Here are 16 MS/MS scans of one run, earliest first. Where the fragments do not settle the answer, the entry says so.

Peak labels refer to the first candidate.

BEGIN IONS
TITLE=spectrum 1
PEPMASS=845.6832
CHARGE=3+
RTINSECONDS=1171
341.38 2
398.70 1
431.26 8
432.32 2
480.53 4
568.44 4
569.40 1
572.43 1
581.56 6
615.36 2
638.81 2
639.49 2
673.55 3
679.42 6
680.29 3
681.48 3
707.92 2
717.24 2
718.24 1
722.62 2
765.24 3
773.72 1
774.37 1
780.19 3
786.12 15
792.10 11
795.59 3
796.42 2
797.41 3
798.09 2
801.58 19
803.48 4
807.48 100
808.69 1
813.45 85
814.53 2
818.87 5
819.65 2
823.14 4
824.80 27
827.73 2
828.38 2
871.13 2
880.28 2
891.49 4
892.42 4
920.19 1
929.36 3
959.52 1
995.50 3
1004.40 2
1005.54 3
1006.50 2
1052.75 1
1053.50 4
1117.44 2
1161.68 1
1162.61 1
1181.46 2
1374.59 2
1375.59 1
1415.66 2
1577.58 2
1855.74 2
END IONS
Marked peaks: 431.26 = y4, 568.44 = y5, 681.48 = y6, 959.52 = y8, 480.53 = y8++, 823.14 = y14++, 679.42 = b4, 891.49 = b6, 1005.54 = b7, 1374.59 = b10, 673.55 = y12-H3PO4++, 1004.40 = b16-H3PO4++, 813.45 = p-H3PO4+++, 432.32 = y4 iso1, 569.40 = y5 iso1, 680.29 = b4 iso1, 1006.50 = b7 iso1, 1375.59 = b10 iso1
Candidate: (tmt)-SSM(ox)QPDNSS(ph)DSDYDLHGAQR
ID confidence: moderate, 65%
Other candidates: (tmt)-SSM(ox)QPDNS(ph)SDSDYDLHGAQR [very low, 30%]

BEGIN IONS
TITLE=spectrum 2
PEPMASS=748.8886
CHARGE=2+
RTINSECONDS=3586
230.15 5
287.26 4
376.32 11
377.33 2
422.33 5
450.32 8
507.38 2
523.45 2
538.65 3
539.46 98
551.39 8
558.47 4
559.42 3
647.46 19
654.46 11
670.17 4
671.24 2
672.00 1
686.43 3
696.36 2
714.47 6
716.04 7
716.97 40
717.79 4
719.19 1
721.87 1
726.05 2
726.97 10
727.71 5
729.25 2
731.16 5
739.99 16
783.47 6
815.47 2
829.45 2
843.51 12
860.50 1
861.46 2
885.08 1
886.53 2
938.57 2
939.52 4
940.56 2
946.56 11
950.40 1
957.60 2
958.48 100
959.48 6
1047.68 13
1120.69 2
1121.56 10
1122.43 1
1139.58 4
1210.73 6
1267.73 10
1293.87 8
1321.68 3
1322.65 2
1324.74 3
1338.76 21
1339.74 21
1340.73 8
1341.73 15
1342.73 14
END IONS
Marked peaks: 376.32 = y1, 539.46 = y2, 654.46 = y3, 783.47 = y4, 946.56 = y5, 1047.68 = y6, 1210.73 = y7, 287.26 = b1, 450.32 = b2, 551.39 = b3, 714.47 = b4, 843.51 = b5, 958.48 = b6, 1121.56 = b7, 422.33 = a2, 523.45 = a3, 686.43 = a4, 815.47 = a5, 739.99 = p-H2O++, 377.33 = y1 iso1, 959.48 = b6 iso1, 1122.43 = b7 iso1
Candidate: (tmt)-GYTYEDYK(tmt)
ID confidence: very high, 99%

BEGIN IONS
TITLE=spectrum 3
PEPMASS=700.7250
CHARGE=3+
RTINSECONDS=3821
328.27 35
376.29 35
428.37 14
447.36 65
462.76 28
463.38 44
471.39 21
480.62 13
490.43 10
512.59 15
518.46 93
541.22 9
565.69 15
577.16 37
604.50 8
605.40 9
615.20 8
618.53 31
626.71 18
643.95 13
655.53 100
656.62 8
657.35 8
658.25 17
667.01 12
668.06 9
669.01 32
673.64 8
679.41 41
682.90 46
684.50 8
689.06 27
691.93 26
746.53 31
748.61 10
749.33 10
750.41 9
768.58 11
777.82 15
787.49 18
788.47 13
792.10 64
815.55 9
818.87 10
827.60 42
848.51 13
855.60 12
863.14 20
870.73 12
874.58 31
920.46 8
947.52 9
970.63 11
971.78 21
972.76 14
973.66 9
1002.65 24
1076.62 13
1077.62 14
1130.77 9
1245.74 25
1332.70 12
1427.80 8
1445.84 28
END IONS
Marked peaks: 376.29 = y1, 447.36 = y2, 518.46 = y3, 655.53 = y4, 328.27 = y4++, 768.58 = y5, 855.60 = y6, 428.37 = y6++, 970.63 = y7, 815.55 = y12++, 471.39 = b2, 618.53 = b3, 746.53 = b4, 874.58 = b5, 1002.65 = b6, 1130.77 = b7, 1245.74 = b8, 1332.70 = b9, 667.01 = b9++, 1445.84 = b10, 792.10 = b11++, 827.60 = b12++, 863.14 = b13++, 870.73 = y13-H2O++, 1427.80 = b10-H2O, 656.62 = y4 iso1
Candidate: (tmt)-LQFQQQQN(deam)SIHAAK(tmt)
ID confidence: very high, 98%

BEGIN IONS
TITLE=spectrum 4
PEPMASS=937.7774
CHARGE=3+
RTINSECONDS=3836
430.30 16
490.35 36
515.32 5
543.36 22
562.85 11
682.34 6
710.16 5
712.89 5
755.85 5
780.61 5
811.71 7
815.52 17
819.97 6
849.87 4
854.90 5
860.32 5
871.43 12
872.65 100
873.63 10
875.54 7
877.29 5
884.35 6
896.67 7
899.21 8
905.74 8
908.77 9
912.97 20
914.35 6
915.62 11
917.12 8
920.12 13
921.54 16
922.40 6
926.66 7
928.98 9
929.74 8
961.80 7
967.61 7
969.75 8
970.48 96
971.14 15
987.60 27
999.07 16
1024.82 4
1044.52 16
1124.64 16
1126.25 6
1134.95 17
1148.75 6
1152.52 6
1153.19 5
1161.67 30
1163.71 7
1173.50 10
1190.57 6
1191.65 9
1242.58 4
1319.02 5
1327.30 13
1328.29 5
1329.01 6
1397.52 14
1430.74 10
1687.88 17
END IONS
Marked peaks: 490.35 = y2, 815.52 = y5, 872.65 = y6, 987.60 = y7, 1124.64 = y8, 562.85 = y8++, 755.85 = y11++, 819.97 = y12++, 884.35 = y13++, 1134.95 = y17++, 1191.65 = y18++, 430.30 = b2, 543.36 = b3, 1044.52 = b7, 1173.50 = b8, 1430.74 = b10, 1687.88 = b12, 912.97 = b13++, 970.48 = b14++, 999.07 = b15++, 1161.67 = b18++, 682.34 = y10-H2O++, 875.54 = y13-H2O++, 1152.52 = b18-H2O++, 515.32 = a3, 873.63 = y6 iso1
Candidate: (tmt)-AEIPC(cam)EDEQEQEHN(deam)GPLDNK(tmt)
ID confidence: very high, 99%

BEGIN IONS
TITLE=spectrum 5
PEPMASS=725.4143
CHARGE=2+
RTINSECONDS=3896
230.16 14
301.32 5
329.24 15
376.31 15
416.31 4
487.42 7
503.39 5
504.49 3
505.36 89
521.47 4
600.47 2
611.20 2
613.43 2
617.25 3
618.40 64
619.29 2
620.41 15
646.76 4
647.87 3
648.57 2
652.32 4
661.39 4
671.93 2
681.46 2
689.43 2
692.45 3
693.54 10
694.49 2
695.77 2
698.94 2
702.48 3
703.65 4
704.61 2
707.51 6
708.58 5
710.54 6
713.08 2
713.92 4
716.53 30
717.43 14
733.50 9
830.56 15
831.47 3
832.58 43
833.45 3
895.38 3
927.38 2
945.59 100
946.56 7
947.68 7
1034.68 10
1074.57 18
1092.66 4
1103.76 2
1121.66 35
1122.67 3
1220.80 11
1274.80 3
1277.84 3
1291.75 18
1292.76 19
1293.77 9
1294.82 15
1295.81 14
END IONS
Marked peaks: 376.31 = y1, 505.36 = y2, 620.41 = y3, 733.50 = y4, 832.58 = y5, 947.68 = y6, 1034.68 = y7, 1121.66 = y8, 329.24 = b1, 416.31 = b2, 503.39 = b3, 618.40 = b4, 830.56 = b6, 945.59 = b7, 1074.57 = b8, 487.42 = y2-H2O, 1103.76 = y8-H2O, 600.47 = b4-H2O, 301.32 = a1, 716.53 = p-H2O++, 619.29 = b4 iso1, 831.47 = b6 iso1, 833.45 = y5 iso1, 946.56 = b7 iso1, 1122.67 = y8 iso1
Candidate: (tmt)-VSSDVIDQ(deam)K(tmt)
ID confidence: very high, 99%

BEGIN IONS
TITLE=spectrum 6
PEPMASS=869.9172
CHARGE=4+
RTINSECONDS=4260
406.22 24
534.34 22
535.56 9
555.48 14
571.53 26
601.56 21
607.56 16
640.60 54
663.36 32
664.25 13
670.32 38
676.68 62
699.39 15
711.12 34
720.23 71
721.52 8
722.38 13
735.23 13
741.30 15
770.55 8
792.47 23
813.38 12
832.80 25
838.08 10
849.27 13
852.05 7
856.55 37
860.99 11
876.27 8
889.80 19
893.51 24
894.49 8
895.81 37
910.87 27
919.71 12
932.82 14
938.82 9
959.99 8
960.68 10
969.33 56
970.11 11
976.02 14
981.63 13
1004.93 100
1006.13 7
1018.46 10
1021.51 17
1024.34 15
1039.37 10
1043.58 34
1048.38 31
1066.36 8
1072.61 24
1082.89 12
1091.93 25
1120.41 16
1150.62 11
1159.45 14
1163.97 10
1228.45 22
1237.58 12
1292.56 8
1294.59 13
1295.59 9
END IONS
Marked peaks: 406.22 = y4, 534.34 = y5, 663.36 = y6, 792.47 = y7, 893.51 = y8, 1021.51 = y9, 1150.62 = y10, 1237.58 = y11, 1294.59 = y12, 770.55 = y15++, 721.52 = b5, 571.53 = b9++, 676.68 = b11++, 720.23 = b12++, 876.27 = b15++, 919.71 = b16++, 969.33 = b17++, 1004.93 = b18++, 1048.38 = b19++, 1091.93 = b20++, 1120.41 = b21++, 1163.97 = b22++, 1228.45 = b23++, 1292.56 = b24++, 664.25 = y6 iso1, 894.49 = y8 iso1, 1295.59 = y12 iso1
Candidate: (tmt)-AAFTTPDHAPLSPQSSVASSGSEQTEEQGSSR via the M+1 peak
ID confidence: high, 85%
Other candidates: (tmt)-AAFTTPDHAPLSPQ(deam)SSVASSGSEQTEEQGSSR [very low, 15%]

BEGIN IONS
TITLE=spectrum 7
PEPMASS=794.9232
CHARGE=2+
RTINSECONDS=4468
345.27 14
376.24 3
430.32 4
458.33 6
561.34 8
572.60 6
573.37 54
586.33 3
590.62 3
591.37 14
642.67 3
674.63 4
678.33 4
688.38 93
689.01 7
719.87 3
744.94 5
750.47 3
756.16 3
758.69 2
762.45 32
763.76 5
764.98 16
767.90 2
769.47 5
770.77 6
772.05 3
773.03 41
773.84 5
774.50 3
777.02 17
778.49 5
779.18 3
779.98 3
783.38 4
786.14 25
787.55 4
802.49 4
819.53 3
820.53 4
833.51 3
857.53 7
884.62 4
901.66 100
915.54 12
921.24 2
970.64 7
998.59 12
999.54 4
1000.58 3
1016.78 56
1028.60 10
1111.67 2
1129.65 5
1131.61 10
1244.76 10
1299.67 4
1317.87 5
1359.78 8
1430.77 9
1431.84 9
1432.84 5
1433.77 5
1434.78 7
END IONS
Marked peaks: 561.34 = y5, 787.55 = y7, 901.66 = y8, 1016.78 = y9, 1131.61 = y10, 1244.76 = y11, 345.27 = b1, 458.33 = b2, 573.37 = b3, 688.38 = b4, 802.49 = b5, 915.54 = b6, 1028.60 = b7, 1129.65 = b8, 1317.87 = b10, 769.47 = y7-H2O, 884.62 = y8-NH3, 998.59 = y9-H2O, 1111.67 = b8-H2O, 1299.67 = b10-H2O, 430.32 = a2, 774.50 = a5, 786.14 = p-H2O++
Candidate: (tmt)-DIDN(deam)NLITSTPR
ID confidence: very high, 99%

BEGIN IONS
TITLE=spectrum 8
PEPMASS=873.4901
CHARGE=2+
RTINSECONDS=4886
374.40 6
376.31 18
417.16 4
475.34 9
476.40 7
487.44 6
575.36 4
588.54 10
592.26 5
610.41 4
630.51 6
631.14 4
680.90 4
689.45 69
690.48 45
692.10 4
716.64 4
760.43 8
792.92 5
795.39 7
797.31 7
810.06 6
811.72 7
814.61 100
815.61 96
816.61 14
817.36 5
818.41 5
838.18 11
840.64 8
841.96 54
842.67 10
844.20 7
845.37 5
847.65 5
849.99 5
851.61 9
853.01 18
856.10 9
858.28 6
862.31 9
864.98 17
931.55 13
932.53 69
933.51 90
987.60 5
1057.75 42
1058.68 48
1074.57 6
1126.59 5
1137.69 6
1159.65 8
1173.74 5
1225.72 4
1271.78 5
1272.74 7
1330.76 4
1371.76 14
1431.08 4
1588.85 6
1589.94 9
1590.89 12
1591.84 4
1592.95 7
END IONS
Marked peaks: 376.31 = y1, 475.34 = y2, 588.54 = y3, 814.61 = y5, 1057.75 = y8, 630.51 = y10++, 374.40 = b2, 487.44 = b3, 689.45 = b5, 760.43 = b6, 932.53 = b8, 1271.78 = b11
Candidate: (tmt)-GSLSN(deam)AGDPEIVK(tmt)
ID confidence: high, 95%

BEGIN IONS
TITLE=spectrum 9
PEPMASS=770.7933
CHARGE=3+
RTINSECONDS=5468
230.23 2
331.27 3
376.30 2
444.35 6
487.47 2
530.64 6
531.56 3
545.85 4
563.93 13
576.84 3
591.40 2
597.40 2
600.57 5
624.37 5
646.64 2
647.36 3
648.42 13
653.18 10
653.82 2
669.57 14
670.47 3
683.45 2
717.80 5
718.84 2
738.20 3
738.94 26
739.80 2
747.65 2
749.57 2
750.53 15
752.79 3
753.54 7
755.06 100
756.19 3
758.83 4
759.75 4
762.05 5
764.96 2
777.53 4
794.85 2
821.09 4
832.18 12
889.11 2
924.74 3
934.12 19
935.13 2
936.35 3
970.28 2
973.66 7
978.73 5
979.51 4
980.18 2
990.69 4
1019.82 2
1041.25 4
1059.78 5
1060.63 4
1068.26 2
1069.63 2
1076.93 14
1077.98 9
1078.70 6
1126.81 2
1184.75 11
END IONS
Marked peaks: 376.30 = y1, 591.40 = y4, 648.42 = y5, 777.53 = y6, 973.66 = y8, 487.47 = y8++, 1184.75 = y10, 821.09 = y12++, 934.12 = y14++, 990.69 = y15++, 331.27 = b1, 444.35 = b2, 1126.81 = b6, 563.93 = b6++, 669.57 = b8++, 832.18 = b11++, 889.11 = b13++, 924.74 = b14++
Candidate: (tmt)-TLPEVK(tmt)PNPVEGGASK(tmt)
ID confidence: very high, 99%

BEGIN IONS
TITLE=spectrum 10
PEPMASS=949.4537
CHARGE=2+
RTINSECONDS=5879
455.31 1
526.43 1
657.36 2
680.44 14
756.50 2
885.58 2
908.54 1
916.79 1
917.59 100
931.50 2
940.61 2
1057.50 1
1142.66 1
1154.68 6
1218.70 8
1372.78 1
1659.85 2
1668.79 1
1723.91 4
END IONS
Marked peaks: 680.44 = y6, 526.43 = b4, 756.50 = b6, 885.58 = b7, 1218.70 = b10, 1723.91 = b15
Candidate: (tmt)-PGAAMVEM(ox)ADGYAVDR
ID confidence: high, 90%

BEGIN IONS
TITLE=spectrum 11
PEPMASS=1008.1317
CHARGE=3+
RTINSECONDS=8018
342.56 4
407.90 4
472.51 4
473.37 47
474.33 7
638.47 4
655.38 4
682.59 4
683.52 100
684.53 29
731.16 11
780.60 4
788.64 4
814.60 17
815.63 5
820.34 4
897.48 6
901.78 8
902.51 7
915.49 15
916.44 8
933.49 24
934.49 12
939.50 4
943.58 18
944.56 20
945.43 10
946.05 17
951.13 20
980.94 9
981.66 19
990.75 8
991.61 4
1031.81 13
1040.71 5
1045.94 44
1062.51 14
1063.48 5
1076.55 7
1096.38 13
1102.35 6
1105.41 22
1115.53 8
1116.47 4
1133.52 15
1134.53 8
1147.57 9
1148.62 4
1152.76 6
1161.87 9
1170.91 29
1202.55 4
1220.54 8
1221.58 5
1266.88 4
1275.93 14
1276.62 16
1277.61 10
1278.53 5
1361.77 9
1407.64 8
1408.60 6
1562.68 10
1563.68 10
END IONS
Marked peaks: 473.37 = y2, 683.52 = y4, 814.60 = y5, 407.90 = y5++, 943.58 = y6, 472.51 = y6++, 731.16 = y11++, 780.60 = y12++, 980.94 = y16++, 1045.94 = y17++, 1102.35 = y18++, 1152.76 = y19++, 820.34 = b7, 933.49 = b8, 1062.51 = b9, 1133.52 = b10, 1220.54 = b11, 1562.68 = b14, 1040.71 = b19++, 1170.91 = b21++, 1275.93 = b23++, 915.49 = b8-H2O, 1115.53 = b10-H2O, 1202.55 = b11-H2O, 474.33 = y2 iso1, 684.53 = y4 iso1, 815.63 = y5 iso1, 916.44 = b8-H2O iso1, 934.49 = b8 iso1, 1063.48 = b9 iso1, 1116.47 = b10-H2O iso1, 1134.53 = b10 iso1, 1221.58 = b11 iso1, 1563.68 = b14 iso1
Candidate: EEEEDSTIEASDQVSDDTVEMPLPK(tmt)
ID confidence: very high, 99%

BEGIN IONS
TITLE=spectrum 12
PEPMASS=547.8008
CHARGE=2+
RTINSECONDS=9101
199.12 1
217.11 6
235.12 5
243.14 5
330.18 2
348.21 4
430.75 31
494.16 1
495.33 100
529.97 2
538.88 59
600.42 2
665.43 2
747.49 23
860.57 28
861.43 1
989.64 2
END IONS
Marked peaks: 235.12 = y2, 348.21 = y3, 495.33 = y4, 665.43 = y6, 600.42 = b4, 747.49 = b5, 860.57 = b6, 989.64 = b7, 217.11 = y2-H2O, 330.18 = y3-H2O, 538.88 = p-H2O++, 861.43 = b6 iso1
Candidate: (tmt)-AELGFLES
ID confidence: very high, 99%

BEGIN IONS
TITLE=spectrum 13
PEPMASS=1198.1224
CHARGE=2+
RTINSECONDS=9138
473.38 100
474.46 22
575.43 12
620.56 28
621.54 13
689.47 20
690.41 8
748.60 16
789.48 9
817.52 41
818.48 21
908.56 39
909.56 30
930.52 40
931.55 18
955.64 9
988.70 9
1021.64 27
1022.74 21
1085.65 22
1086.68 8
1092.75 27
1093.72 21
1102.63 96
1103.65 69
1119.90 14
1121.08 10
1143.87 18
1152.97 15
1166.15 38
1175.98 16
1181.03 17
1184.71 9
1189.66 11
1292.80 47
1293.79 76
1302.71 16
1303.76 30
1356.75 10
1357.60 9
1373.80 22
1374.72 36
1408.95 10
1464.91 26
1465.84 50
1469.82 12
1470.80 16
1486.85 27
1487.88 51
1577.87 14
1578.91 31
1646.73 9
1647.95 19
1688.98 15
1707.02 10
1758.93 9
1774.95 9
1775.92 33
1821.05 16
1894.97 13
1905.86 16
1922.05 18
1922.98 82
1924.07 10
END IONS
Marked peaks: 473.38 = y2, 620.56 = y3, 748.60 = y4, 908.56 = y5, 1021.64 = y6, 1092.75 = y7, 1292.80 = y9, 1464.91 = y11, 1577.87 = y12, 575.43 = b3, 689.47 = b4, 817.52 = b5, 930.52 = b6, 1102.63 = b8, 1302.71 = b10, 1373.80 = b11, 1486.85 = b12, 1646.73 = b13, 1774.95 = b14, 1922.05 = b15, 1688.98 = y13-NH3, 1085.65 = b8-NH3, 1184.71 = b9-NH3, 1356.75 = b11-NH3, 1469.82 = b12-NH3, 789.48 = a5 or y12++, 474.46 = y2 iso1, 621.54 = y3 iso1, 690.41 = b4 iso1, 818.48 = b5 iso1, 931.55 = b6 iso1, 1022.74 = y6 iso1, 1086.68 = b8-NH3 iso1, 1093.72 = y7 iso1, 1103.65 = b8 iso1, 1357.60 = b11-NH3 iso1
Candidate: (tmt)-C(cam)ANNQLGDVTALC(cam)QFPK(tmt) via the M+1 peak
ID confidence: high, 95%

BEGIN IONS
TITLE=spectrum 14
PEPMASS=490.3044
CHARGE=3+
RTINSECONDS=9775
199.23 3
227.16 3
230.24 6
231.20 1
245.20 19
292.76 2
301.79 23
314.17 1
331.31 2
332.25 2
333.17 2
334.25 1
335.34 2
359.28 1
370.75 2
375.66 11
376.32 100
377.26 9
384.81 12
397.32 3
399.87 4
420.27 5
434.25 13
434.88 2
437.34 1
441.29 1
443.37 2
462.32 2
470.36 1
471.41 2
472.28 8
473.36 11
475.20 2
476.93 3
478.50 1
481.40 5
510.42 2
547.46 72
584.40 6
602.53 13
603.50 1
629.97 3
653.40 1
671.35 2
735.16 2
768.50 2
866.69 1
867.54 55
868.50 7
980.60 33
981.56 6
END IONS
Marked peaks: 376.32 = y1, 245.20 = y2++, 602.53 = y3, 301.79 = y3++, 399.87 = y5++, 629.97 = y9++, 584.40 = b5, 292.76 = b5++, 671.35 = b6, 768.50 = b7, 384.81 = b7++, 867.54 = b8, 434.25 = b8++, 980.60 = b9, 547.46 = b10++, 375.66 = b7-H2O++, 377.26 = y1 iso1, 603.50 = y3 iso1, 868.50 = b8 iso1, 981.56 = b9 iso1
Candidate: LPPEFSPVIIK(tmt)
ID confidence: very high, 99%

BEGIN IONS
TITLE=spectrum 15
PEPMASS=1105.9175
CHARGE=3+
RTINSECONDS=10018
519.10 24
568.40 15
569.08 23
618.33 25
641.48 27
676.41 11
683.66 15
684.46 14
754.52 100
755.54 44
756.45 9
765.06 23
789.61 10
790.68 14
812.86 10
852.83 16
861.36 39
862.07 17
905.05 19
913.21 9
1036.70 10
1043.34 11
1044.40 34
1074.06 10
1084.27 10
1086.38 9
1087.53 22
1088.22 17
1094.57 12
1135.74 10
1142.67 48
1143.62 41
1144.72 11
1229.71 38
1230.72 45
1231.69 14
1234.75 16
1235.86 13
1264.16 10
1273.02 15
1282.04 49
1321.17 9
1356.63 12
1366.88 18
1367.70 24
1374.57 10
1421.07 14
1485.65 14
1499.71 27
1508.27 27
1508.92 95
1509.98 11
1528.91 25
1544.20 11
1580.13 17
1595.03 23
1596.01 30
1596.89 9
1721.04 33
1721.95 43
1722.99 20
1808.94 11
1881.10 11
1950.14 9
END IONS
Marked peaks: 676.41 = y6, 1143.62 = y10, 1230.72 = y11, 1367.70 = y12, 812.86 = y15++, 1721.95 = y16, 861.36 = y16++, 1808.94 = y17, 905.05 = y17++, 1282.04 = y25++, 1508.27 = y30++, 641.48 = b5, 754.52 = b6, 1036.70 = b9, 1234.75 = b11, 683.66 = b12++, 1595.03 = b15, 1087.53 = b21++, 1264.16 = b24++, 1321.17 = b25++, 1356.63 = b26++, 1421.07 = b27++, 1485.65 = b28++, 1135.74 = b10 or b22++, 755.54 = b6 iso1, 1144.72 = y10 iso1, 1231.69 = y11 iso1, 1235.86 = b11 iso1, 1722.99 = y16 iso1
Candidate: (tmt)-APTAALPQGVVMAASPGSLHSPQQ(deam)LAEEATR
ID confidence: low, 50%
Other candidates: (tmt)-APTAALPQGVVMAASPGSLHSPQ(deam)QLAEEATR [very low, 35%]

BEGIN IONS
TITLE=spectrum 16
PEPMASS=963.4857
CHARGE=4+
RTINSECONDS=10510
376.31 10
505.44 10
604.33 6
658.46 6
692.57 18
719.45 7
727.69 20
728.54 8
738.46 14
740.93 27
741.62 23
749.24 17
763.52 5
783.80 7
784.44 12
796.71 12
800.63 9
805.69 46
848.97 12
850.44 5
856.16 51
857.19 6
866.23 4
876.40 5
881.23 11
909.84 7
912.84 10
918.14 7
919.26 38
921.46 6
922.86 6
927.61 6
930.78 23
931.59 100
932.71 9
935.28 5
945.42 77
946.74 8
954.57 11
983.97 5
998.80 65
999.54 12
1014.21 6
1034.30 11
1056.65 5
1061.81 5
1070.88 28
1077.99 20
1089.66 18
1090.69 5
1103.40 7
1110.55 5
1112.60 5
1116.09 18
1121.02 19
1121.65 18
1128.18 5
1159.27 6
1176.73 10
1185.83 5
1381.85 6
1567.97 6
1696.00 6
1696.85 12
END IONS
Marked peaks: 376.31 = y1, 505.44 = y2, 604.33 = y3, 719.45 = y4, 692.57 = y10++, 740.93 = y11++, 856.16 = y13++, 912.84 = y14++, 998.80 = y16++, 1034.30 = y17++, 1077.99 = y18++, 921.46 = y23+++, 658.46 = b4, 1089.66 = b8, 1696.85 = b13, 848.97 = b13++, 1014.21 = b17++, 1070.88 = b18++, 1185.83 = b20++, 1176.73 = b20-H2O++, 805.69 = y12++ or b12++, 919.26 = b15-H2O++ or b6, 1121.02 = b19++ or y19++, 1090.69 = b8 iso1
Candidate: (tmt)-VSIENM(ox)GLYEDLSSAGDITEPHSQALQDVEK(tmt) via the M+1 peak
ID confidence: high, 95%

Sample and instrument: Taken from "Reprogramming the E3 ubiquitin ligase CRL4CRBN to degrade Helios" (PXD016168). Organism: Homo sapiens. Sample details: run type: fraction series; strain: Jurkat; material: cells; health: T-cell acute lymphoblastic leukemia cell line; time: 4 hours; tmt channels: vehicle (DMSO) x3, ALV1 1 µM, ALV2 1 µM; fraction: 19. Digest: trypsin. MS2 spectra: CID, acquired on Orbitrap Fusion Lumos. Fragment tolerance: 0.5 m/z.